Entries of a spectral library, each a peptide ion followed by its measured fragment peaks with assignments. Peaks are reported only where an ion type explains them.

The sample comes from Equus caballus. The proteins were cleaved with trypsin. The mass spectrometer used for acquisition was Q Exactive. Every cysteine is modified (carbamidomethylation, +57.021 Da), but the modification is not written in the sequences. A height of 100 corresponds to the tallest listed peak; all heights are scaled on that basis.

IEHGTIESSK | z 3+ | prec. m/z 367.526
102.056 46 immonium E
110.072 93 immonium H
129.103 100 y_1-H2O
130.087 72 y_1-NH3
147.113 91 y_1
195.088 37 internal HG
216.134 29 y_2-H2O
234.145 56 y_2
249.098 69 internal EH-H2O
267.109 48 internal EH
321.177 71 y_3
380.194 22 b_3
432.211 39 y_4-H2O
450.220 38 y_4
520.251 31 b_5-H2O
538.263 30 b_5
721.372 20 y_7
Confidence: 99%

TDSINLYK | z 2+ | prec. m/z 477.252
129.103 100 y_1-H2O
130.087 59 y_1-NH3
136.076 84 immonium Y
147.113 65 y_1
189.087 70 a_2
217.082 50 b_2
286.104 10 b_3-H2O
292.166 9 y_2-H2O
304.114 9 b_3
310.176 64 y_2
315.166 71 internal SIN
341.219 8 internal INL
423.260 16 y_3
428.250 20 internal SINL
430.193 14 internal DSIN
520.276 8 y_4-NH3
537.304 23 y_4
650.386 12 y_5
737.420 25 y_6
852.447 14 y_7
Confidence: 99%